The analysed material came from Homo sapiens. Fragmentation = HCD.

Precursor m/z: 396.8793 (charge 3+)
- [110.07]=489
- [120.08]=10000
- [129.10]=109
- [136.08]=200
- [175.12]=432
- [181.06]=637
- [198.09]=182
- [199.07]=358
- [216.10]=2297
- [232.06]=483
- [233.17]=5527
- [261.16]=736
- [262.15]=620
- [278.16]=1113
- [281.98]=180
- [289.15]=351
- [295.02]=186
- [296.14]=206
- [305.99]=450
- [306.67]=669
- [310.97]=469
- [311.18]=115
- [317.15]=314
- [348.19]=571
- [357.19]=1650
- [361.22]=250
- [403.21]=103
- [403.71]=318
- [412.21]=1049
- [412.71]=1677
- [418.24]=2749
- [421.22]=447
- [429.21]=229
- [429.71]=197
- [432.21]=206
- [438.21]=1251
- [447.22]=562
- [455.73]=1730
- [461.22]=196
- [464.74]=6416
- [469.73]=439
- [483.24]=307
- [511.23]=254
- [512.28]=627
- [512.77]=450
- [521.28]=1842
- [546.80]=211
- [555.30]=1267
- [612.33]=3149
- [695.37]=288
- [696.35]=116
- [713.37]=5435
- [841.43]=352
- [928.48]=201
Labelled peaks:
ion	m/z
y1	175.12
y2	262.15
y3	361.22
y4	418.24
y5	555.30
y5^2	278.16
y6	612.33
y6^2	306.67
y7	713.37
y7^2	357.19
y8	841.43
y8^2	421.22
y9^2	464.74
y10^2	521.28
b2	261.16
y7-H2O	695.37
y7-NH3	696.35
y7-H2O^2	348.19
y8-H2O^2	412.21
y8-NH3^2	412.71
y10-H2O^2	512.28
b9-NH3^2	455.73
a2	233.17
internal SQ-H2O	198.09
internal SQ	216.10
internal TGH	296.14
internal SQT	317.15
imm(H)	110.07
imm(F)	120.08
Ranking:
1) FLSQTGHGVSR (99%)
Elemental formula: C51H81N17O16 | Calculated monoisotopic mass: 1187.6047 Da | Precursor error: +9.5 ppm | Intensity explained: 86% | Order taken from the database: none